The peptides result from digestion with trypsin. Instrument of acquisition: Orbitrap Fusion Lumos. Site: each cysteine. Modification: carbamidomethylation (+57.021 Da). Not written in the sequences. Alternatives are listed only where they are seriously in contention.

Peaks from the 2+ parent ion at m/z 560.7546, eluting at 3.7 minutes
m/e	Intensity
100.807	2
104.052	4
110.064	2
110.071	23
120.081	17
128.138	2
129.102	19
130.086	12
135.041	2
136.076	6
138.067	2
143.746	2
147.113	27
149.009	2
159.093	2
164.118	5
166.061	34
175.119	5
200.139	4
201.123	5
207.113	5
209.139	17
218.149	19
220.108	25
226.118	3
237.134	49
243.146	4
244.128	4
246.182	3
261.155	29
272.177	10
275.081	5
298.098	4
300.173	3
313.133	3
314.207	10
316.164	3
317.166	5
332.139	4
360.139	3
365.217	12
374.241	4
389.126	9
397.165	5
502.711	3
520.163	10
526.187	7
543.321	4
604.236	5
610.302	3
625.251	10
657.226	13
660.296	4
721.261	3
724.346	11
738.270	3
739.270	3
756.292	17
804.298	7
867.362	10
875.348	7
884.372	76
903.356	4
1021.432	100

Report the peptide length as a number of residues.
It has 9 residues.

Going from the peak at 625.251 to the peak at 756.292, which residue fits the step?
Spacing 131.041 -> methionine (M), residue mass 131.040.

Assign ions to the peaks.
1021.432 -> y8, 884.372 -> y7, 237.134 -> b2, 147.113 -> y1, 110.071 -> Imm-H, 129.102 -> y1-H2O, 218.149 -> y2, 209.139 -> a2, 756.292 -> b6, 120.081 -> Imm-F, 130.086 -> y1-NH3, 365.217 -> y3, 724.346 -> y6, 625.251 -> b5, 520.163 -> int. CNNM, 389.126 -> int. CNN, 526.187 -> int. HCNN, 201.123 -> y2-NH3, 397.165 -> b3, 275.081 -> int. CN, 903.356 -> b7, 104.052 -> Imm-M, 298.098 -> int. HC, 200.139 -> y2-H2O, 502.711 -> y8-NH3++, 739.270 -> b6-NH3, 610.302 -> y5, 313.133 -> b5++

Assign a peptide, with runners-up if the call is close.
VHCNNMFAK (99%)